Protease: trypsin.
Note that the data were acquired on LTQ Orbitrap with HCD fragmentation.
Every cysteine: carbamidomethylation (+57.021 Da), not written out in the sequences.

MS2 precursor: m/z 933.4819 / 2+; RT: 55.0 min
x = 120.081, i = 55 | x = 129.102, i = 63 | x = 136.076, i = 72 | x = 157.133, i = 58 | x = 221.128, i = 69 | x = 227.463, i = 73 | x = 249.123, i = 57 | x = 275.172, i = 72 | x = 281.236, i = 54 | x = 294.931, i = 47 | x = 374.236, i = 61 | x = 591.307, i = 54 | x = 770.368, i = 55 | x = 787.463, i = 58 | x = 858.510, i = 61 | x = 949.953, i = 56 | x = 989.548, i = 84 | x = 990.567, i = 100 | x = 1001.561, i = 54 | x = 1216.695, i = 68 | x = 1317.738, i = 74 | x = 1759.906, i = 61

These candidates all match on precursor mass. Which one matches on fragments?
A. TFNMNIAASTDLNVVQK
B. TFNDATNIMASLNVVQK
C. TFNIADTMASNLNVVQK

(B)
Matched ions (b and y): 3 for A, 8 for B and 3 for C.

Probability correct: 0.99
Annotation:
y2	275.172
y3	374.236
y7	787.463
y8	858.510
y9	989.548
y11	1216.695
y12	1317.738
b2	249.123
y1-H2O	129.102
a2	221.128
immonium F	120.081